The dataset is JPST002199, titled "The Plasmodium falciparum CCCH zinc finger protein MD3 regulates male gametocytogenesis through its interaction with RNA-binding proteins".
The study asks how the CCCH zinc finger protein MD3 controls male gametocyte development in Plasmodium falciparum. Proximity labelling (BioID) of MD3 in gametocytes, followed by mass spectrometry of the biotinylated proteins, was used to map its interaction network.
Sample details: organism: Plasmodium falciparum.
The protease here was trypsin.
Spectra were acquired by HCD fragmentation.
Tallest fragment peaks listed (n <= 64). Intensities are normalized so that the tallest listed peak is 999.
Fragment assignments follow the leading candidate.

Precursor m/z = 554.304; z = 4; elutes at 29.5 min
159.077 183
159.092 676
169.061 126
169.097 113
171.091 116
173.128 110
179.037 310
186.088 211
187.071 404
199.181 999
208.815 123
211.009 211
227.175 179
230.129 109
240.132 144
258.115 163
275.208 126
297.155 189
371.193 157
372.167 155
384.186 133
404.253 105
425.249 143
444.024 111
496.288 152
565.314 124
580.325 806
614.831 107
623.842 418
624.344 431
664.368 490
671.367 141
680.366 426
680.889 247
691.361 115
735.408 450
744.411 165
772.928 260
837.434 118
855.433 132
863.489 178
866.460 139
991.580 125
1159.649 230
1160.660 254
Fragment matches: internal-GE-CO at 159.077, immonium W at 159.092, internal-GE-H2O at 169.061, internal-PA at 169.097, internal-GQ at 186.088, internal-GE at 187.071, a2+ at 199.181, b2+ at 227.175, y2+ at 275.208, internal-PAQ at 297.155, internal-IGEA at 371.193, internal-WGQ at 372.167, internal-SPAQ at 384.186, y3+ at 404.253, internal-PAQK at 425.249, y8++ at 496.288, y10++ at 580.325, y11-H2O++ at 614.831, y11++ at 623.842, y11++ M+1 at 624.344, y5+ at 664.368, y12-H2O++ at 671.367, y6+ at 735.408, y13++ at 744.411, y14++ at 772.928, b8-H2O+ at 837.434, b8+ at 855.433, y7+ at 863.489, y10+ at 1159.649, y10+ M+1 at 1160.660
Best candidate: LIGEAWGQLSPAQKAPYEKK
Est. probability: 0.99
Modified residues: none
Calculated monoisotopic mass: 2213.1845 Da
Explained intensity: 76%
Backbone bonds with an ion: 12 of 19
Residues the ladder does not order: G3-W6, P11-A12, P16-Y17